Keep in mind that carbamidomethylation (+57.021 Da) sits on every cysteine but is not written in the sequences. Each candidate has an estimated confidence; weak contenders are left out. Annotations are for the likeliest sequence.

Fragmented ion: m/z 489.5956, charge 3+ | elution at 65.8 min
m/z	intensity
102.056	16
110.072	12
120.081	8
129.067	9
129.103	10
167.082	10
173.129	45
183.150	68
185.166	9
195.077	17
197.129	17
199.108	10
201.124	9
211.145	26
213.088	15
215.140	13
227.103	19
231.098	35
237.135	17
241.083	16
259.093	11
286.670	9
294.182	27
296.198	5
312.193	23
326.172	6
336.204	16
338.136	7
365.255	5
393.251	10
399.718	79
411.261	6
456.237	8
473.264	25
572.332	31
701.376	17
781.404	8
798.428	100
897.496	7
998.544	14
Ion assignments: y2 +FR(+14.02) (336.204) | y3 +H (473.264) | y3++ (237.135) | y4 +V (572.332) | y4++ (286.670) | y5 +E (701.376) | y6 +P (798.428) | y6++ (399.718) | y7 +V (897.496) | y8 +T (998.544) | b2 +EE (259.093) | y3-NH3 (456.237) | y6-NH3 (781.404) | b2-H2O (241.083) | b3-H2O (338.136) | a1 (102.056) | a2 (231.098) | internal TV-CO (173.129) | internal PL-CO (183.150) | internal VP (197.129) | internal EP-CO (199.108) | internal TV (201.124) | internal PL (211.145) | internal LT (215.140) | internal EP (227.103) | internal PLT-H2O (294.182) | internal PLT (312.193) | internal VPE (326.172) | internal PLTV (411.261) | immonium H (110.072) | immonium F (120.081)
Top candidate: EEPLTVPEVHFR(+14.02) (fairly confident)
Modified residues: methylation on R12; Explained intensity: 89%; Bond coverage: 8 of 11; Residues the ladder does not order: P3-L4, F11-R12

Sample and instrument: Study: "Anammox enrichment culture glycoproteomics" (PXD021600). Organisms in this study: Candidatus Kuenenia stuttgartensis and Candidatus Brocadia sapporoensis. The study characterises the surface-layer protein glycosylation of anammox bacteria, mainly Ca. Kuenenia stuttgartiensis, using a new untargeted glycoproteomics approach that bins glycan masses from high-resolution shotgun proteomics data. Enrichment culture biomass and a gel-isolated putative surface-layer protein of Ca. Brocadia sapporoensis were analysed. The digest was prepared with trypsin. Acquisition details: instrument Q Exactive, fragmentation HCD.